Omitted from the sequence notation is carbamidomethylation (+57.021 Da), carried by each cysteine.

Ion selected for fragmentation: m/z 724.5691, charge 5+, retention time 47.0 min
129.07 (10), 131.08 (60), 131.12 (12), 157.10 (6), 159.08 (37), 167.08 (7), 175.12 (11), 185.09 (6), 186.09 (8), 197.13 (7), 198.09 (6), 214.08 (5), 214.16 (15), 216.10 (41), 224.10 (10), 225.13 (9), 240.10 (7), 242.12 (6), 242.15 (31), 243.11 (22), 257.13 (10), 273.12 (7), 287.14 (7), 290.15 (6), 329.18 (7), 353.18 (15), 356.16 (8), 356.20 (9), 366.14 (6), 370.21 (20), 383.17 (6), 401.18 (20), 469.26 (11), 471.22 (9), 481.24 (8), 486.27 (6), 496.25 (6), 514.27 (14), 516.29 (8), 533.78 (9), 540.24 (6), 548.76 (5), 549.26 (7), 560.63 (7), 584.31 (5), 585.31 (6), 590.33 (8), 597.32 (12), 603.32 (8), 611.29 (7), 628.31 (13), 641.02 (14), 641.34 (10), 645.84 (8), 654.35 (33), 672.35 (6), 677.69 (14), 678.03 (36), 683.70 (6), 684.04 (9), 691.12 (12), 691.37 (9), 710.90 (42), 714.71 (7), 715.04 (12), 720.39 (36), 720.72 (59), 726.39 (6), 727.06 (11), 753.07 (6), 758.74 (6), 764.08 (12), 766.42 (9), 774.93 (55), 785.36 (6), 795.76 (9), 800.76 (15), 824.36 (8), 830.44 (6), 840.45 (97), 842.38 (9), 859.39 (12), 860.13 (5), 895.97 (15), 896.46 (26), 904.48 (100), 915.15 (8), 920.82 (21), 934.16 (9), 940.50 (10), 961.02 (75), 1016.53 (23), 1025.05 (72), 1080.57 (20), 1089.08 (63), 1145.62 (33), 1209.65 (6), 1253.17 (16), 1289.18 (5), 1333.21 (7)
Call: SAGGQLNSSGPSASQLQQLQMQLQLERQHAQAAR [99%]
Elemental formula: C148H248N52O52S; Calculated mass: 3617.8081 Da; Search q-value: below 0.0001; Neutral mass: 3617.809 Da; Order not shown by the fragments: S1-A2, S8-G10, P11-A13, R27-H29, A30-A33
Peak annotations: internal AG (129.07); a2 (131.08); internal PS-CO (157.10); b2 (159.08); internal PS-H2O (167.08); y1 (175.12); internal PS (185.09); internal GQ (186.09); b3-H2O (198.09); internal QL-CO (214.16); b3 (216.10); internal SGP-H2O (224.10); internal SGP (242.12); internal QL (242.15); internal GGQ (243.11); internal QQ (257.13); b4 (273.12); internal ASQ (287.14); internal SQL (329.18); internal QLN (356.20); internal QLQ (370.21); b5-H2O (383.17); b5 (401.18); y8(2+) (469.26); internal PSASQ (471.22); a6 (486.27); b6-H2O (496.25); b6 (514.27); y5 (516.29); y9(2+) (533.78); y14(3+) (560.63); internal PSASQL (584.31); y10(2+) (590.33); y15(3+) (603.32); b7-NH3 (611.29); b7 (628.31); y16(3+) (641.02); y11-NH3(2+) (645.84); y11(2+) (654.35); y17(3+) (683.70); y17(3+) M+1 (684.04); y12(2+) (710.90); y18(3+) (726.39); y19(3+) (764.08); y13-NH3(2+) (766.42); y13(2+) (774.93); y14(2+) (840.45); b10-NH3 (842.38); y15-NH3(2+) (895.97); y15-NH3(2+) M+1 (896.46); y15(2+) (904.48); y24(3+) (920.82); y16(2+) (961.02); y17-NH3(2+) (1016.53); y17(2+) (1025.05); y18-NH3(2+) (1080.57); y18(2+) (1089.08); y19(2+) (1145.62); y20(2+) (1209.65); y21(2+) (1253.17)

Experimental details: Peptides were generated by digestion with trypsin. Acquisition: HCD on Orbitrap Exploris 480.